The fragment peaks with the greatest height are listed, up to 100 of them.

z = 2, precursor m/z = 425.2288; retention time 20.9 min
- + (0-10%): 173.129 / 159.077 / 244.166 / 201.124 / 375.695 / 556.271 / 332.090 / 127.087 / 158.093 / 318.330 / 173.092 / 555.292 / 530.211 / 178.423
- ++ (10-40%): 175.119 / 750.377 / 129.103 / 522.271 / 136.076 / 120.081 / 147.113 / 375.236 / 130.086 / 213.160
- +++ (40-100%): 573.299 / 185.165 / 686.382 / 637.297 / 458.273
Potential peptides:
- VLDM(ox)SIR: 0.99
Chemical formula: C35H64N10O12S | Mass error: +0.5 ppm | Intensity explained: 73% | Bond coverage: 5 of 6 | Observed mass: 848.443 Da | Residues the ladder does not order: S5-I6
Fragment matches: 573.30 -> y(5)-CH4SO; 185.17 -> a(2); 686.38 -> y(6)-CH4SO; 637.30 -> y(5); 458.27 -> y(4)-CH4SO; 175.12 -> y(1); 750.38 -> y(6); 522.27 -> y(4); 375.24 -> y(3); 213.16 -> b(2); 375.70 -> y(6)²⁺; 158.09 -> y(1)-NH3

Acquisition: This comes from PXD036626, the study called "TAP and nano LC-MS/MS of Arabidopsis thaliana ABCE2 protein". The origin of the sample is Arabidopsis thaliana. Conditions of this sample: material: cell suspension culture; treatment: bait: GSRhino-TAP-tagged ABCE2; extract: tandem affinity purification. Digest: trypsin. Instrument: Orbitrap Exploris 240.